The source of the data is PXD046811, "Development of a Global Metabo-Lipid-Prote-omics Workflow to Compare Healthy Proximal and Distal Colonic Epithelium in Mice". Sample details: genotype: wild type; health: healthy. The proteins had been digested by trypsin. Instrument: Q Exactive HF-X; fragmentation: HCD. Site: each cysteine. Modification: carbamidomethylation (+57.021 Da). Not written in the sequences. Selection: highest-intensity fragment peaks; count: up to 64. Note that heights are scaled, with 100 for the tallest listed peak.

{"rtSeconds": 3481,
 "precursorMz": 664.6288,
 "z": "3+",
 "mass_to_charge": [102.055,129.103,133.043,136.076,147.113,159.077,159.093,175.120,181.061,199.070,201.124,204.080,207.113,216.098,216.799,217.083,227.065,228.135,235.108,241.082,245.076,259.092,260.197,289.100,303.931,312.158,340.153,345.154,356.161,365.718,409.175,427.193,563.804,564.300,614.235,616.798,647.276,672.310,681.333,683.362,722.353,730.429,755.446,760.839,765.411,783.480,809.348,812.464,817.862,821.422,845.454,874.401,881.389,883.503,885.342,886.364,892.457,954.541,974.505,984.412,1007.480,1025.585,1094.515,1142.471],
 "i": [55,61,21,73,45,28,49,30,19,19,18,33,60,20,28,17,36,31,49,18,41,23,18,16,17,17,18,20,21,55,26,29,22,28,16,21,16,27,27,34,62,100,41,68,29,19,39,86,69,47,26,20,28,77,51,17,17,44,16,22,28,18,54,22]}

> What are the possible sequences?
EDLNCQEEEDPMNKLK [0.99]

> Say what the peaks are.
| m/z | ion |
|---|---|
| 102.06 | a1 |
| 129.10 | y1-H2O |
| 133.04 | imm C(cam) |
| 147.11 | y1 |
| 217.08 | a2 |
| 227.07 | b2-H2O |
| 245.08 | b2 |
| 260.20 | y2 |
| 340.15 | b3-H2O |
| 365.72 | y6++ |
| 616.80 | y10++ |
| 672.31 | y11-NH3++ |
| 730.43 | y6 |
| 760.84 | y12++ |
| 809.35 | y13-NH3++ |
| 817.86 | y13++ |
| 845.45 | y7 |
| 874.40 | y14++ |
| 974.51 | y8 |

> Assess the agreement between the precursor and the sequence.
The calculated m/z comes out at 664.6277, for an error of +1.7 ppm.

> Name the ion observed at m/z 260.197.
At m/z 260.197: y2, corresponding to the last 2 residues (LK), charge 1+.

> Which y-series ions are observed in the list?
y1, y2, y6, y7, y8, y10, y12, y13 and y14.

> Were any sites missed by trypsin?
1: after K14.